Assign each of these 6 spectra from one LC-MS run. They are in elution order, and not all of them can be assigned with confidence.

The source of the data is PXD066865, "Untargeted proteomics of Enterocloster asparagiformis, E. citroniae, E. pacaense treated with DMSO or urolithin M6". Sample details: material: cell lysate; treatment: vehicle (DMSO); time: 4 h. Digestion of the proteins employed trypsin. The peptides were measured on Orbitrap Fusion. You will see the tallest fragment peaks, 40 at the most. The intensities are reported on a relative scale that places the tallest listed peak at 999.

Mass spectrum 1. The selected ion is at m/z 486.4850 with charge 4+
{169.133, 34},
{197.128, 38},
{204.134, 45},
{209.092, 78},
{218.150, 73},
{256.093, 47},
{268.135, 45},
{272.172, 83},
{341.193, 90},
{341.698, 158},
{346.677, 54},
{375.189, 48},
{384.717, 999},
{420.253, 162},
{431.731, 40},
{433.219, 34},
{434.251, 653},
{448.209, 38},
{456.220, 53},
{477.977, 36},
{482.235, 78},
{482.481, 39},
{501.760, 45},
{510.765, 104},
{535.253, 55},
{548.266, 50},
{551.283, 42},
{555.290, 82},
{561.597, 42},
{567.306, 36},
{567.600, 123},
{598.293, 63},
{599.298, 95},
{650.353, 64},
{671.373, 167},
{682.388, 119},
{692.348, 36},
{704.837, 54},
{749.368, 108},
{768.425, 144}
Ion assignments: y(2)+ at 204.134; b(4)++ at 268.135; y(3)+ at 341.193; y(6)++ at 346.677; y(7)++ at 375.189; y(8)++ at 431.731; y(4)+ at 456.220; precursor-NH3++++ at 482.235; y(10)-H2O++ at 501.760; y(10)++ at 510.765; y(15)+++ at 548.266; y(5)+ at 555.290; y(11)++ at 567.306; y(6)+ at 692.348; y(13)++ at 704.837; y(7)+ at 749.368
Possible sequences: {"NK[+58.0055]PHC[+58.0055]NIGTIGHVDHGK": "very low, 35%"}
Observed mass: 1941.911 Da

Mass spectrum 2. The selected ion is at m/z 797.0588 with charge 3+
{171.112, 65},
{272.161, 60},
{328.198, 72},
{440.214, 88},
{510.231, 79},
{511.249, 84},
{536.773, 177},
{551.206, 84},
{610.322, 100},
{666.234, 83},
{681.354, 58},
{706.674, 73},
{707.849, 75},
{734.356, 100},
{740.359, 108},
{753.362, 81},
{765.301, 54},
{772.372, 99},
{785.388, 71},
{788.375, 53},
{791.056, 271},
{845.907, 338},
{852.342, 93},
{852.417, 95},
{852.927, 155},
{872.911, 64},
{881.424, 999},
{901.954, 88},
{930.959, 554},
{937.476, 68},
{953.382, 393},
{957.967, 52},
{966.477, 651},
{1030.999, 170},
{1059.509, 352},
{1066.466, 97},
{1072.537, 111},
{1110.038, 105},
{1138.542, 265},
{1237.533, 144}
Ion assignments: b(2)+ at 171.112; b(3)+ at 272.161; b(5)-H2O+ at 440.214; b(6)-H2O+ at 511.249; y(8)++ at 536.773; b(7)-H2O+ at 610.322; b(8)-H2O+ at 681.354; y(18)+++ at 706.674; y(11)++ at 707.849; y(19)+++ at 740.359; y(12)++ at 772.372; precursor-H2O+++ at 791.056; y(13)++ at 845.907; y(14)-NH3++ at 872.911; y(14)++ at 881.424; y(15)++ at 930.959; y(16)-NH3++ at 957.967; y(16)++ at 966.477; y(17)++ at 1030.999; y(18)++ at 1059.509; y(8)+ at 1072.537; y(19)++ at 1110.038; y(20)++ at 1138.542
Possible sequences: {"LGTGEAVAFENIDK[Carboxymethyl]APEERER": "moderate, 65%"}
Observed mass: 2388.155 Da

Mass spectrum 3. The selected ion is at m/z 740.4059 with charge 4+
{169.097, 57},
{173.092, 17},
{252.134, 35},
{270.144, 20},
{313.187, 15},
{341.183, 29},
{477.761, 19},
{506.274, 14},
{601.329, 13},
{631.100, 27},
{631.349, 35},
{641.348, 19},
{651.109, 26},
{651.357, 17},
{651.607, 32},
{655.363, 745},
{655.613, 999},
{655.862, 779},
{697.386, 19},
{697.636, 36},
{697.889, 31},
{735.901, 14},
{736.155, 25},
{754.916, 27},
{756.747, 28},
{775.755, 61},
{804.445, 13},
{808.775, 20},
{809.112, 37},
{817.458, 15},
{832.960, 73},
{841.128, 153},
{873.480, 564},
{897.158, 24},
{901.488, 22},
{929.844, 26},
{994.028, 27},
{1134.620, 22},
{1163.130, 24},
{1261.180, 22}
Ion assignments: b(2)+ at 173.092; b(3)-H2O+ at 252.134; b(3)+ at 270.144; a(4)+ at 313.187; b(4)+ at 341.183; y(15)+++ at 601.329; y(10)++ at 641.348; y(26)++++ at 697.386; y(26)++++ iso1 at 697.636; y(11)++ at 697.889; precursor-H2O++++ at 735.901; precursor-NH3++++ at 736.155; y(12)++ at 754.916; y(20)+++ at 756.747; y(21)+++ at 775.755; y(13)++ at 804.445; y(22)+++ at 808.775; y(22)+++ iso1 at 809.112; y(14)++ at 832.960; y(23)+++ at 841.128; y(24)+++ at 873.480; y(25)+++ at 897.158; y(15)++ at 901.488; y(17)++ at 994.028; y(20)++ at 1134.620; y(21)++ at 1163.130; y(23)++ at 1261.180
Possible sequences: {"ATPAPPVGPALGQHGVNIVQFTK[Trimethyl]EFNAR": "moderate, 75%"}
Observed mass: 2957.594 Da

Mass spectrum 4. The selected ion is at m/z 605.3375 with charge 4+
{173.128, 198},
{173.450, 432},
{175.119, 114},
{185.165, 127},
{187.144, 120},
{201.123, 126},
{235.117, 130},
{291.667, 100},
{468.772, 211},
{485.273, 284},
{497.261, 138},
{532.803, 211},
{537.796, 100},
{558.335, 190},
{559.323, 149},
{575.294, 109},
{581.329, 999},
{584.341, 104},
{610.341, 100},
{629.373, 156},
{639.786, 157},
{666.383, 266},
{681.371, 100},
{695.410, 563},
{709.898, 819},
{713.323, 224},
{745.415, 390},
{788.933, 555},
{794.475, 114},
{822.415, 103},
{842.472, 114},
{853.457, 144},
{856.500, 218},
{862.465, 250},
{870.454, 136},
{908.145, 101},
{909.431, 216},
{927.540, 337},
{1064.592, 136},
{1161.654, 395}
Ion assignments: y(1)+ at 175.119; internal-PH at 235.117; b(5)++ at 291.667; b(4)+ at 485.273; y(10)++ at 532.803; y(5)+ at 558.335; y(11)++ at 581.329; y(6)+ at 629.373; y(13)++ at 666.383; b(6)+ at 695.410; y(14)++ at 709.898; y(15)++ at 745.415; y(16)++ at 788.933; b(7)+ at 842.472; y(17)-H2O++ at 853.457; y(8)+ at 856.500; y(17)++ at 862.465; y(9)+ at 927.540; y(10)+ at 1064.592; y(11)+ at 1161.654
Possible sequences: {"GQK[Carboxymethyl]LPIFSASGLPHANLAAQIAR": "moderate, 70%"}
Observed mass: 2417.321 Da

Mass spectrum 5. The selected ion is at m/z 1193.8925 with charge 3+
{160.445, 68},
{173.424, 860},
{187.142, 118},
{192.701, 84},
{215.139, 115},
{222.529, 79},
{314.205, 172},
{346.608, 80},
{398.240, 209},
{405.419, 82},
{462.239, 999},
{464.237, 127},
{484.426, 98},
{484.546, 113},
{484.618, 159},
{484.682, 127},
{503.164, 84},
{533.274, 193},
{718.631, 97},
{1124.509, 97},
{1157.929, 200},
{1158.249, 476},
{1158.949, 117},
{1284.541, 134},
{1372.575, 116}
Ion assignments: a(2)+ at 187.142; b(2)+ at 215.139; b(3)+ at 314.205; y(4)-CH4SO+ at 398.240; y(4)+ at 462.239; y(5)+ at 533.274; y(11)+ at 1284.541
Possible sequences: {"TIVYSVNENTLTAEDTIISAASC[+58.0055]TTNC[+58.0055]LAPM[+15.9949]AK via the M+2 peak": "low, 60%"}
Observed mass: 3578.656 Da (M+2 peak)

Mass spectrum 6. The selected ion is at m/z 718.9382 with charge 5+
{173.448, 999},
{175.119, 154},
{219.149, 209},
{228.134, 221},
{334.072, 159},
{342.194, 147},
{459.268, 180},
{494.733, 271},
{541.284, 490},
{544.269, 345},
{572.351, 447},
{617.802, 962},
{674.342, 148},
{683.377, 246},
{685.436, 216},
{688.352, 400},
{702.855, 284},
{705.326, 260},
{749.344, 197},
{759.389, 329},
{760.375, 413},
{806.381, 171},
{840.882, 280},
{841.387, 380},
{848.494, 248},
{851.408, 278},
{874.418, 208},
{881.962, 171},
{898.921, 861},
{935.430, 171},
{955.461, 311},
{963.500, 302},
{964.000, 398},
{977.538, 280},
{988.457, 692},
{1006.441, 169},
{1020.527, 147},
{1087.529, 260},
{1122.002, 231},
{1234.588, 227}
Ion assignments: y(1)+ at 175.119; internal-C[+58.0055]DG at 334.072; y(9)++ at 494.733; y(5)+ at 541.284; y(10)++ at 544.269; y(11)++ at 617.802; y(12)++ at 674.342; y(6)+ at 688.352; y(13)++ at 702.855; b(7)+ at 705.326; b(14)++ at 749.344; y(7)+ at 759.389; y(14)++ at 760.375; y(15)++ at 840.882; y(15)++ iso1 at 841.387; y(8)+ at 874.418; b(17)++ at 898.921; b(18)++ at 955.461; y(9)+ at 988.457; b(10)+ at 1006.441; y(10)+ at 1087.529; b(21)++ at 1122.002; y(11)+ at 1234.588
Possible sequences: {"FKDGDAATEAYAKELADLC[+58.0055]DGIFVNDAFGTAHR via the M+1 peak": "high, 90%"}
Observed mass: 3589.655 Da (M+1 peak)